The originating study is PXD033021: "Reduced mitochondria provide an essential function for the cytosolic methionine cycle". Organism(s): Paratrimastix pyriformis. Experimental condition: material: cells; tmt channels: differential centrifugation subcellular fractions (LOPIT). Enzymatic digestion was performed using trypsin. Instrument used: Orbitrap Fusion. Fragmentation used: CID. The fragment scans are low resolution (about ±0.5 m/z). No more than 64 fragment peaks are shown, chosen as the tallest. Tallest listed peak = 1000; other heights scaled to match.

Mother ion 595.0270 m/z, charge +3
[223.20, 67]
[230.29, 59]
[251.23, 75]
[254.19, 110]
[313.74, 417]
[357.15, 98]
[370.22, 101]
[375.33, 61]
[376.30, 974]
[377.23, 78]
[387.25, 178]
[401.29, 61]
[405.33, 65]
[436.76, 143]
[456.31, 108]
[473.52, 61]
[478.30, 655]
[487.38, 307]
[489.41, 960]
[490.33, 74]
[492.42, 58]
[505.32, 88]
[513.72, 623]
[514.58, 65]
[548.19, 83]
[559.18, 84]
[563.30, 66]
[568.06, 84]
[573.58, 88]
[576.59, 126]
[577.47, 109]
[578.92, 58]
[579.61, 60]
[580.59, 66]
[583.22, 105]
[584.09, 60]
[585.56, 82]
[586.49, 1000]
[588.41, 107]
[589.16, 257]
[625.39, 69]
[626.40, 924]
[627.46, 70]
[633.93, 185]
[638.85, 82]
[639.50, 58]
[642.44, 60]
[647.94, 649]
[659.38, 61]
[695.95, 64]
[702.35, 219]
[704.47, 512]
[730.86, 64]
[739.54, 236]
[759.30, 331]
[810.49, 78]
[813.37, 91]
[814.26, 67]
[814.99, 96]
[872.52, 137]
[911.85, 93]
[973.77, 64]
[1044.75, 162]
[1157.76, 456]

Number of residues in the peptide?
A total of 12 residues.

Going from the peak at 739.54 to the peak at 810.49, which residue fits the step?
The gap equals 70.95 and corresponds to alanine (A), which has a residue mass of 71.04.

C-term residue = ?
K, lysine.

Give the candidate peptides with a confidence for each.
(+229.16)-C(+57.02)QALGITALHIK(+229.16) [confident]

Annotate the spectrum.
{"y3(2+)": 313.74, "y4(2+)": 370.22, "y1": 376.30, "y1 isotope": 377.23, "b6(2+)": 436.76, "y6(2+)": 456.31, "b7-H2O(2+)": 478.30, "b7(2+)": 487.38, "y2": 489.41, "b8-H2O(2+)": 513.72, "y3": 626.40, "y3 isotope": 627.46, "b10-H2O(2+)": 638.85, "b10(2+)": 647.94, "b4": 702.35, "b11(2+)": 704.47, "y4": 739.54, "b5": 759.30, "y5": 810.49, "b6": 872.52, "b9": 1157.76}

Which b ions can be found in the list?
b4, b5, b6, b7, b9, b10 and b11.

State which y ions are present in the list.
y1, y2, y3, y4, y5 and y6.

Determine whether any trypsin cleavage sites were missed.
None present.

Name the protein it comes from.
Small subunit ribosomal protein S14e (PAPYR_1246, A0ABQ9YMN4), residues 94 to 105.